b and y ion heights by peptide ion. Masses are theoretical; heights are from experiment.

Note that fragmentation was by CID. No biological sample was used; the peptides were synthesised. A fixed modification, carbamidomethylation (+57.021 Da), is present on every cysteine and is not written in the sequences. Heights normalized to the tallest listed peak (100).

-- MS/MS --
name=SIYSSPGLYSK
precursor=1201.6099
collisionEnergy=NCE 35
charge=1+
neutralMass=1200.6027
No.	Ion m/z	height	label
1	664.366	100	y(6)
2	1001.494	27	y(9)
3	751.398	27	y(7)
4	838.430	19	y(8)
5	805.409	5	b(8)
6	968.472	5	b(9)
7	397.208	4	y(3)
8	510.292	4	y(4)
9	567.314	3	y(5)
10	1055.504	2	b(10)
11	692.325	2	b(7)
12	1114.578	1	y(10)
13	364.187	1	b(3)
14	538.251	1	b(5)
15	451.219	1	b(4)
16	635.304	1	b(6)

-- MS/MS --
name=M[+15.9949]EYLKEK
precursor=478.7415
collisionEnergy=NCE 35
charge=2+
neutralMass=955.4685
No.	Ion m/z	height	label
1	680.398	100	y(5)
2	440.149	47	b(3)
3	681.328	42	b(5)
4	810.370	35	b(6)
5	517.334	32	y(4)
6	277.085	29	b(2)
7	404.250	25	y(3)
8	553.233	20	b(4)
9	259.171	20	y(4) 2+
10	276.155	20	y(2)
11	809.440	18	y(6)
12	405.224	11	y(6) 2+
13	147.113	10	y(1)
14	341.167	4	b(5) 2+
15	340.703	3	y(5) 2+

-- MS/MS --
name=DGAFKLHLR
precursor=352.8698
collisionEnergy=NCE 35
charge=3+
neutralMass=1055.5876
No.	Ion m/z	height	label
1	407.258	100	y(6) 2+
2	442.777	70	y(7) 2+
3	471.288	32	y(8) 2+
4	333.724	25	y(5) 2+
5	173.056	25	b(2)
6	288.203	20	y(2)
7	538.346	13	y(4)
8	244.093	13	b(3)
9	425.262	11	y(3)
10	175.119	8	y(1)
11	269.677	7	y(4) 2+
12	385.203	7	b(7) 2+
13	213.135	6	y(3) 2+
14	441.745	3	b(8) 2+
15	316.674	2	b(6) 2+
16	391.161	2	b(4)
17	666.441	1	y(5)
18	519.256	1	b(5)
19	632.340	1	b(6)
20	260.132	1	b(5) 2+
21	769.399	1	b(7)
22	884.547	1	y(7)

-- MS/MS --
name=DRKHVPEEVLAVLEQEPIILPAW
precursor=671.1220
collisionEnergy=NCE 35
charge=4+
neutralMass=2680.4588
No.	Ion m/z	height	label
1	733.410	100	b(6)
2	809.492	89	y(7)
3	936.994	64	b(16) 2+
4	743.922	54	b(13) 2+
5	373.187	52	y(3)
6	687.380	47	b(12) 2+
7	808.444	45	b(14) 2+
8	938.535	35	y(8)
9	1098.605	31	b(19) 2+
10	539.298	29	b(14) 3+
11	872.473	23	b(15) 2+
12	695.044	17	b(18) 3+
13	1042.063	13	b(18) 2+
14	486.271	13	y(4)
15	1155.147	11	b(20) 2+
16	581.984	11	b(15) 3+
17	205.097	10	y(1)
18	637.846	9	b(11) 2+
19	496.284	9	b(13) 3+
20	602.328	5	b(10) 2+
21	657.350	5	b(17) 3+
22	276.134	4	y(2)
23	1066.593	4	y(9)
24	1090.564	3	b(9)
25	624.999	3	b(16) 3+
26	458.589	3	b(12) 3+
27	599.355	2	y(5)
28	545.786	2	b(9) 2+
29	804.118	2	y(21) 3+
30	862.453	2	b(7)
31	712.439	1	y(6)
32	636.358	1	b(5)
33	856.151	1	y(22) 3+
34	537.289	1	b(4)
35	1195.636	1	y(10)
36	991.496	1	b(8)
37	318.682	1	b(5) 2+
38	985.521	1	b(17) 2+
39	245.142	1	b(6) 3+
40	425.567	1	b(11) 3+
41	367.209	1	b(6) 2+
42	288.156	1	b(7) 3+
43	400.230	1	b(3)
44	1141.625	1	y(20) 2+
45	269.148	1	b(4) 2+
46	1203.648	1	b(10)
47	1203.673	1	b(21) 2+
48	272.135	1	b(2)
49	1274.685	1	b(11)
50	1615.880	1	b(14)
51	331.170	1	b(8) 3+

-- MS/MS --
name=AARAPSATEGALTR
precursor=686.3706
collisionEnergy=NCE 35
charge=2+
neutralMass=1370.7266
No.	Ion m/z	height	label
1	1002.521	100	y(10)
2	517.309	69	y(5)
3	1073.559	64	y(11)
4	855.432	61	b(9)
5	299.183	35	b(3)
6	983.490	29	b(11)
7	1096.575	19	b(12)
8	1197.622	16	b(13)
9	646.352	15	y(6)
10	370.220	11	b(4)
11	747.400	10	y(7)
12	650.852	10	y(13) 2+
13	625.342	9	b(7)
14	456.730	9	b(10) 2+
15	492.249	9	b(11) 2+
16	905.469	8	y(9)
17	537.283	7	y(11) 2+
18	818.437	7	y(8)
19	912.453	7	b(10)
20	501.764	6	y(10) 2+
21	599.315	6	b(13) 2+
22	548.791	6	b(12) 2+
23	615.333	6	y(12) 2+
24	554.305	5	b(6)
25	726.389	4	b(8)
26	460.288	4	y(4)
27	389.251	3	y(3)
28	276.167	3	y(2)
29	428.220	2	b(9) 2+
30	374.203	2	y(7) 2+
31	409.722	1	y(8) 2+
32	453.238	1	y(9) 2+
33	467.272	1	b(5)
34	313.174	1	b(7) 2+
35	363.698	1	b(8) 2+

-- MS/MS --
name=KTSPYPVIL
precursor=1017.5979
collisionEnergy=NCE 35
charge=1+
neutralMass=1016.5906
No.	Ion m/z	height	label
1	886.503	100	b(8)
2	773.419	35	b(7)
3	701.423	32	y(6)
4	441.307	20	y(4)
5	577.298	13	b(5)
6	788.455	13	y(7)
7	889.503	5	y(8)
8	604.370	4	y(5)
9	344.254	3	y(3)
10	674.351	2	b(6)
11	414.235	1	b(4)
12	317.182	1	b(3)

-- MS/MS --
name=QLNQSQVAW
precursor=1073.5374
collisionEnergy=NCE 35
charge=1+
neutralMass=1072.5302
No.	Ion m/z	height	label
1	869.448	100	b(8)
2	798.410	59	b(7)
3	699.342	15	b(6)
4	832.395	11	y(7)
5	571.283	9	b(5)
6	718.352	7	y(6)
7	484.251	6	b(4)
8	356.193	6	b(3)
9	590.293	3	y(5)
10	503.261	3	y(4)
11	945.479	1	y(8)
12	375.203	1	y(3)